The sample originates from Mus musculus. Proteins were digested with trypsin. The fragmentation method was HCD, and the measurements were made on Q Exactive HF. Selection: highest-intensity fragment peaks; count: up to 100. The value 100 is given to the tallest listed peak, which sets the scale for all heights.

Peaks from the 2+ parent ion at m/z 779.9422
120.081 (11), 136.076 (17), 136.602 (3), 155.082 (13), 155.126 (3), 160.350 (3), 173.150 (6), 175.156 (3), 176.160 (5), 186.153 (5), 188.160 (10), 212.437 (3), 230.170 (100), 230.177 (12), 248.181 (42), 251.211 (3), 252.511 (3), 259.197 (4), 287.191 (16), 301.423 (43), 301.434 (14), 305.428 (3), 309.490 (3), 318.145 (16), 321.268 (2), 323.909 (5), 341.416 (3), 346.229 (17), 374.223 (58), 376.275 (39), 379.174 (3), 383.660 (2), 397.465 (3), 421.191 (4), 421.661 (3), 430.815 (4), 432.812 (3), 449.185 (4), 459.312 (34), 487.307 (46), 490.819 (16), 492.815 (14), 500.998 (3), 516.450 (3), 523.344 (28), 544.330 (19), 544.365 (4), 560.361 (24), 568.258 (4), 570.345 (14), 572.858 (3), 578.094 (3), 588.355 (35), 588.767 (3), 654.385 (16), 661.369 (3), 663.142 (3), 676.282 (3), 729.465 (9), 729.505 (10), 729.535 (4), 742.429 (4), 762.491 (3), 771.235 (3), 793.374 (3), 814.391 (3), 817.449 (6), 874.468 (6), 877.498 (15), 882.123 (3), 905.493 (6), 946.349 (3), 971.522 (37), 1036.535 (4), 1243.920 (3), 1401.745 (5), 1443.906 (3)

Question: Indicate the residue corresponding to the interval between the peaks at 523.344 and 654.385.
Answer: The distance between the peaks is 131.041, which fits the residue mass of methionine (M), 131.040.

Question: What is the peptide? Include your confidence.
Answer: (+229.16)-GSLTPGYMFK(+229.16) - 99%

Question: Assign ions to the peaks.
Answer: 230.170 cleaved tag | 374.223 b2 | 487.307 b3 | 376.275 y1 | 971.522 y6 | 588.355 b4 | 459.312 a3 | 523.344 y2 | 560.361 a4 | 346.229 a2 | 136.076 imm. Y | 287.191 b1 | 654.385 y3 | 318.145 internal PGY | 877.498 a7 | 570.345 b4-H2O | 155.082 internal PG | 120.081 imm. F | 817.449 y4 | 874.468 y5 | 905.493 b7 | 259.197 a1 | 449.185 internal PGYM | 742.429 b6 | 1036.535 b8

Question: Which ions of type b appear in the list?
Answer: b1, b2, b3, b4, b6, b7 and b8.

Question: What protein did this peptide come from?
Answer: Kalirin (Kalrn, A2CG49), residues 2134 to 2143.

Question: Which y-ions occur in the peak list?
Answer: y1, y2, y3, y4, y5 and y6.

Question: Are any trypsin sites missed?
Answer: Missed sites: 0.